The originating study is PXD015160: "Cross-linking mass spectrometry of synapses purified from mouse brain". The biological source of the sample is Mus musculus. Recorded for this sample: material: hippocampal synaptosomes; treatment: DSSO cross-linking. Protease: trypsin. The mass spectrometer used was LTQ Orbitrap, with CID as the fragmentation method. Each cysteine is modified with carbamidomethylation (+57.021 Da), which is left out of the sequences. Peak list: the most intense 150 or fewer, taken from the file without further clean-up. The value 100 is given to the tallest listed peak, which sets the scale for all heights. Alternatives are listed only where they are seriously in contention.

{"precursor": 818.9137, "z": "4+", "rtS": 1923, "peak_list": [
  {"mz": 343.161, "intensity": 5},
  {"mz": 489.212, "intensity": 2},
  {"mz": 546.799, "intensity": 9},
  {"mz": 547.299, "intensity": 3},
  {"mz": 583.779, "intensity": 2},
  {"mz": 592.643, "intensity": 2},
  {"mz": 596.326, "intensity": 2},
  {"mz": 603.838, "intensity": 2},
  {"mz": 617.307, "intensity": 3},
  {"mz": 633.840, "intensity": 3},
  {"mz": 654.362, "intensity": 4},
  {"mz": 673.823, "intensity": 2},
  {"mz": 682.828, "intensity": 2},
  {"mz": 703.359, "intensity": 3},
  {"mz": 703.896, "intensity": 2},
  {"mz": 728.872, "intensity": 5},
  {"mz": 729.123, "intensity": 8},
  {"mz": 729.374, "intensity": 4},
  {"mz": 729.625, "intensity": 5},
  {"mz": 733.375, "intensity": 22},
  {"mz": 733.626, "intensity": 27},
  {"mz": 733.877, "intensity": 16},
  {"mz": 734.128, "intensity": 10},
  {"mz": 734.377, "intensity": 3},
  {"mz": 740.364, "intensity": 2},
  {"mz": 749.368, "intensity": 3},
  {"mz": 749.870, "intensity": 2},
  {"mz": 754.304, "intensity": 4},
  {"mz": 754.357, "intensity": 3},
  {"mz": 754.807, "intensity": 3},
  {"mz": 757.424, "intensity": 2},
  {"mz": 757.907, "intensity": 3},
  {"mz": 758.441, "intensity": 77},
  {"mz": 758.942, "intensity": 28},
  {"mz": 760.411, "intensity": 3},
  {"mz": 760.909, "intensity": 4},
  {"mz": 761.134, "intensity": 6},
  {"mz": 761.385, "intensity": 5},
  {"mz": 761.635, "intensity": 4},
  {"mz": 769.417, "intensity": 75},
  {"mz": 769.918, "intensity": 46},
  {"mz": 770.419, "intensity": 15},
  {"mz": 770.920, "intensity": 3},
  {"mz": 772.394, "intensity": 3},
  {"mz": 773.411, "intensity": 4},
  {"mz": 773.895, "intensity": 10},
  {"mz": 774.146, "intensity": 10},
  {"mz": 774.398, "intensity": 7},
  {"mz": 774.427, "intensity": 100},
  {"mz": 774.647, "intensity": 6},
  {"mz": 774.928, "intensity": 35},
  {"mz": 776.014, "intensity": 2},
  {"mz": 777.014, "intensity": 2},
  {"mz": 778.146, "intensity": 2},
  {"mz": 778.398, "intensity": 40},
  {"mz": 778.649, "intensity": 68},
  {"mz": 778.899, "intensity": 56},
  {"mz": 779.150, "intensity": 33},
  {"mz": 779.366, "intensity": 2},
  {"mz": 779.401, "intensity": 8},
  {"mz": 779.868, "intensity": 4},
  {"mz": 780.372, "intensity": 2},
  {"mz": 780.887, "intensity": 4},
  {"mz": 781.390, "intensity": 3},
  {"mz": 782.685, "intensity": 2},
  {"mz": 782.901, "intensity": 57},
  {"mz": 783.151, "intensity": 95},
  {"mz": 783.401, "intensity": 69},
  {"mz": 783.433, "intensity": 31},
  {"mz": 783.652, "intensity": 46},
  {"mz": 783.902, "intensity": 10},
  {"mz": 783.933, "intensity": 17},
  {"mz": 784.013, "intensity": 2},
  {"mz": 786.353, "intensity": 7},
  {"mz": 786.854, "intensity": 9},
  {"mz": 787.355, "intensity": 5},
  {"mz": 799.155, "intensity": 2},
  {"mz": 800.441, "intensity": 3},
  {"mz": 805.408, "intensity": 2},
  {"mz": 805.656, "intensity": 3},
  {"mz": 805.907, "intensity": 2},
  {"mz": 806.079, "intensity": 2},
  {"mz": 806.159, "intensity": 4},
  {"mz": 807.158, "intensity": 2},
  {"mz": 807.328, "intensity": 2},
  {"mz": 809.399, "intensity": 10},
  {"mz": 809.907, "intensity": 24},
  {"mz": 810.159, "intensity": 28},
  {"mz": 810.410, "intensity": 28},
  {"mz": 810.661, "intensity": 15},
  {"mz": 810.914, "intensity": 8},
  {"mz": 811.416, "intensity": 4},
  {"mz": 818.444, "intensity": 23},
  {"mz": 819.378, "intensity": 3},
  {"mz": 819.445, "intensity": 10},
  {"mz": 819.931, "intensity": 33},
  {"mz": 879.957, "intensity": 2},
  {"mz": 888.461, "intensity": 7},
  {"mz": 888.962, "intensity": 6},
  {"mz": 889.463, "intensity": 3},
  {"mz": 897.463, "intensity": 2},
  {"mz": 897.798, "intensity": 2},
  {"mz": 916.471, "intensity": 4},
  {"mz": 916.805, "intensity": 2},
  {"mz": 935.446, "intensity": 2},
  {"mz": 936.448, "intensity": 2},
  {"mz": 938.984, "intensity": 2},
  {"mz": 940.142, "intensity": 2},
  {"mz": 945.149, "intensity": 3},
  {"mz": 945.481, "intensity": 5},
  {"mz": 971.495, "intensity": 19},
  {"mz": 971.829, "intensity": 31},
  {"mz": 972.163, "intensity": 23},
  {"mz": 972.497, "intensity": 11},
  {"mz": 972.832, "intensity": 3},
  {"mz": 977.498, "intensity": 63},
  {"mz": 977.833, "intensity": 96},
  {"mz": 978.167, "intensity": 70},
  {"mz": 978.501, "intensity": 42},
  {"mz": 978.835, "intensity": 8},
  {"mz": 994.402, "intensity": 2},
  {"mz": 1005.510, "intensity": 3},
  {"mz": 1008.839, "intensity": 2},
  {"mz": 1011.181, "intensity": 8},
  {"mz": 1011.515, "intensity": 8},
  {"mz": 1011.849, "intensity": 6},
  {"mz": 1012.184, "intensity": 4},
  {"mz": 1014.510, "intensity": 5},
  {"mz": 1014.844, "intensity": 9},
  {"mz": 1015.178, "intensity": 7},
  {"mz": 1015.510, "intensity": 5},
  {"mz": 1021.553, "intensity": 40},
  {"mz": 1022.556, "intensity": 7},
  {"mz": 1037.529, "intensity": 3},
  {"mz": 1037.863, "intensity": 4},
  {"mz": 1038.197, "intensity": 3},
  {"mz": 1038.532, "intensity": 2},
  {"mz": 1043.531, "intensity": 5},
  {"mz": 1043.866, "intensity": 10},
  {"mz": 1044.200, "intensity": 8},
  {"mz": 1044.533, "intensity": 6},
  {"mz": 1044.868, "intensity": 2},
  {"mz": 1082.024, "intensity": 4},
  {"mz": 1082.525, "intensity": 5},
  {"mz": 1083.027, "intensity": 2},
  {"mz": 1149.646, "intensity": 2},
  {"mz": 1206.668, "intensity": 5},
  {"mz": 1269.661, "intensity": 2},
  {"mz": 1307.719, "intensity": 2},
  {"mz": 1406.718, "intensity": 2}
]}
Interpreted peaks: y15(2+) 888.46; y15(3+) 592.64; y16(2+) 938.98; y26(3+) 945.15; y27(3+) 977.50; y28(3+) 1011.18; y29(3+) 1043.53; y29(4+) 782.90; b4 343.16; b16(2+) 749.37; b16-H2O(2+) 740.36; b16(2+) isotope 749.87; y29(4+) isotope 783.15; y29(4+) 2nd isotope 783.40; y29(4+) 3rd isotope 783.65; y15(2+) isotope 888.96; y15(2+) 2nd isotope 889.46; y26(3+) isotope 945.48; y27(3+) isotope 977.83; y27(3+) 2nd isotope 978.17; y27(3+) 3rd isotope 978.50; y28(3+) isotope 1011.52; y28(3+) 2nd isotope 1011.85; y28(3+) 3rd isotope 1012.18; y29(3+) isotope 1043.87; y29(3+) 2nd isotope 1044.20; y29(3+) 3rd isotope 1044.53
Possible peptides:
1. GSPTPSGTRPTTGQATP[Oxidation]QSQQPPKPPEQSRR - very low, 10%
2. GSPTPSGTRPTTGQATPQSQQPP[Oxidation]KPPEQSRR - very low, 5%
3. GSPTPSGTRPTTGQATPQSQQPPKP[Oxidation]PEQSRR - very low, 5%
4. GSPTPSGTRPTTGQATPQSQQPPKPP[Oxidation]EQSRR - very low, 5%
Too few site-determining ions to place the modification firmly.
Neutral mass: 3271.626 Da